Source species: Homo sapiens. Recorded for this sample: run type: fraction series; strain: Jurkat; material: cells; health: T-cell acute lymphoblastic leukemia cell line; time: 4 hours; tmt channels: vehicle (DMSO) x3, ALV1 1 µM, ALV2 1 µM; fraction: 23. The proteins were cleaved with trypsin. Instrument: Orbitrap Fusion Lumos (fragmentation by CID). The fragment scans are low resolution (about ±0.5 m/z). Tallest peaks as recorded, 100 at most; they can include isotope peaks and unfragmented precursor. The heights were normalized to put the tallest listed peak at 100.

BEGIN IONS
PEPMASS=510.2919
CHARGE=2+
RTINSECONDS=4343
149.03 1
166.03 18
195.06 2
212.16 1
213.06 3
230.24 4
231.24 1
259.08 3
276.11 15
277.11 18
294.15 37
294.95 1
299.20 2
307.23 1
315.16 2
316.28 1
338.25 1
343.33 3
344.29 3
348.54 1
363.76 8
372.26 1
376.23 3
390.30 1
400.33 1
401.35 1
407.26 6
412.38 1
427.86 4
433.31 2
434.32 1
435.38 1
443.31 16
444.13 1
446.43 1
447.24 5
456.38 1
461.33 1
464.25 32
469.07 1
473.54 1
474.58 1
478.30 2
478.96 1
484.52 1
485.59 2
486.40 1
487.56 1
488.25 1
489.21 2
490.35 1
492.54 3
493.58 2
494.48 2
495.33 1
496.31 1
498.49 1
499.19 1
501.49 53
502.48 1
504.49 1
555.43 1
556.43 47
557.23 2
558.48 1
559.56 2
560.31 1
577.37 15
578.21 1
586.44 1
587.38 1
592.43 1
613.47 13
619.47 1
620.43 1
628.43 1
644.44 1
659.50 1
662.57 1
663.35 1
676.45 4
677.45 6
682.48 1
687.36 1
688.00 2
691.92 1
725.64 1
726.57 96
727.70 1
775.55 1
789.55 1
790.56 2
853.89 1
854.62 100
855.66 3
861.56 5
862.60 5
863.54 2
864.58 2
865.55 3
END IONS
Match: [TMT6plex]-NVIGLQM[Oxidation]
P(correct): 99%
Not ruled out: none
Modifications: a TMT 6/10/11-plex tag on the N-terminus and oxidation on M7
Formula: C41[13C]4H79N10[15N]O13S
Calculated monoisotopic mass: 1018.5684 Da
Precursor mass error: +0.8 ppm
Explained intensity: 79%
Order taken from the database: none
Fragment ions: 166.03: y(1) +M[Oxidation], 294.15: y(2) +Q, 407.26: y(3) +L, 464.25: y(4) +G, 577.37: y(5) +I, 676.45: y(6) +V, 344.29: b(1) +[TMT6plex]-N, 443.31: b(2) +V, 556.43: b(3) +I, 613.47: b(4) +G, 726.57: b(5) +L, 854.62: b(6) +Q, 276.11: y(2)-H2O, 277.11: y(2)-NH3, 447.24: y(4)-NH3, 501.49: precursor-H2O^2, 444.13: b(2) iso1, 557.23: b(3) iso1, 578.21: y(5) iso1, 727.70: b(5) iso1, 855.66: b(6) iso1